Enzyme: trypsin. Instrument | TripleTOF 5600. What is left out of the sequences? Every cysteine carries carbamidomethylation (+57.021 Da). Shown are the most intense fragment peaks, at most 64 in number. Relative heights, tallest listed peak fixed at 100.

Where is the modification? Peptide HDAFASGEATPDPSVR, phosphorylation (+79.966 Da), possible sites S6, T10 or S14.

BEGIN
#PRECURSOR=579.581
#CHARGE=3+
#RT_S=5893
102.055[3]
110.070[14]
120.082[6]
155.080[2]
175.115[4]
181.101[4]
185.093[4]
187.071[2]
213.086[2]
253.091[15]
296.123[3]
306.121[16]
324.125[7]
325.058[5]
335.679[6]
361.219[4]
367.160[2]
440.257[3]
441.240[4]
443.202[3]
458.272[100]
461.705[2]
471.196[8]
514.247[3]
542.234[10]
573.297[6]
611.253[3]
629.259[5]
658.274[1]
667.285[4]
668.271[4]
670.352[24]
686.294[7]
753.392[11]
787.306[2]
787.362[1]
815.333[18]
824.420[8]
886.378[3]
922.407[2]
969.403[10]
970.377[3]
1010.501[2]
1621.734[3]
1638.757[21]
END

On the basis of b6 at 629.259, b7 at 686.294 and b8 at 815.333, the site that fits is T10, not S6. Ion(s) y4 at 458.272, y5 at 573.297 and y6 at 670.352: match for T10, no match for S14. The modification is on T10: HDAFASGEAT[Phospho]PDPSVR.

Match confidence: confident
Labelled peaks:
458.272 y4
670.352 y6
815.333 b8
306.121 b3-H2O
253.091 b2
110.070 imm(H)
753.392 y7-H3PO4
542.234 b5
969.403 b10-H3PO4
471.196 b4
824.420 y8-H3PO4
324.125 b3
686.294 b7
573.297 y5
335.679 y6(2+)
120.082 imm(F)
629.259 b6
441.240 y4-NH3
185.093 int. PS
361.219 y3
668.271 b7-H2O
443.202 a4
102.055 imm(E)
886.378 b9
611.253 b6-H2O
440.257 y4-H2O
187.071 int. DA
213.086 int. PD
461.705 y8(2+)
922.407 y8
1010.501 y10-H3PO4